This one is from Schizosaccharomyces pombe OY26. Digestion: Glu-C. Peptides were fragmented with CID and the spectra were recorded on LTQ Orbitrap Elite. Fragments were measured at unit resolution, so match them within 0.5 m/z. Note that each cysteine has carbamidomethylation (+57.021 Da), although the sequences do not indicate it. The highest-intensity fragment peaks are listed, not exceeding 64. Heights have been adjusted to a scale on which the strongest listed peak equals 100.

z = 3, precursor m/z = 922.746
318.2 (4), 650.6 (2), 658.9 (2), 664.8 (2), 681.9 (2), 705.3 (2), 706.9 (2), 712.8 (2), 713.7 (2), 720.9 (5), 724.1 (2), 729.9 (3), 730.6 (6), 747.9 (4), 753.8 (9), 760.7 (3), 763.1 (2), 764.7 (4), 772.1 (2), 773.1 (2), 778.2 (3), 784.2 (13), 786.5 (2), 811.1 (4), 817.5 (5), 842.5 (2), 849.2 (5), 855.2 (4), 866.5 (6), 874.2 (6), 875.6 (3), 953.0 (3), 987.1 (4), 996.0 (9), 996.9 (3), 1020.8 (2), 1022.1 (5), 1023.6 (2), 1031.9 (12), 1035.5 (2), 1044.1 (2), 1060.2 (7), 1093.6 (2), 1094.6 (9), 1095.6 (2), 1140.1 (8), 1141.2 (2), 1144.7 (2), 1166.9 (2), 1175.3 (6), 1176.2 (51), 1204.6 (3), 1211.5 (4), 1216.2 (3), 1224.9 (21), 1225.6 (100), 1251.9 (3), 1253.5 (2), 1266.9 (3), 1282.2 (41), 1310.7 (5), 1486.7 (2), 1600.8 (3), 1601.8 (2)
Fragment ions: 318.2 y3 +IGE | 705.3 y7 | 1251.9 y24(2+) | 720.9 b12(2+) | 764.7 b13(2+) +S | 866.5 b15(2+) +GF | 996.0 b18(2+) +DGS | 1031.9 b19(2+) +A | 1060.2 b20(2+) +G | 1140.1 b21(2+) +C | 1224.9 b23(2+) +AV | 987.1 b18-H2O(2+) | 784.2 b22(3+) or b14-H2O(2+)
Candidates: {"YTCDADARRAFISGFDGSAGCAVIGE": 0.99}
Modified residues: only the fixed ones; Elemental formula: C116H176N34O41S2; Monoisotopic mass: 2765.2174 Da; Share of listed intensity explained: 22%; From protein: Uncharacterized peptidase C22G7.01c (SPAC22G7.01c, Q09795); Species: Schizosaccharomyces pombe; Measured neutral mass: 2765.216 Da; Residues the ladder does not order: Y1-T2, C3-I12, G14-F15, D16-S18, A22-V23, I24-E26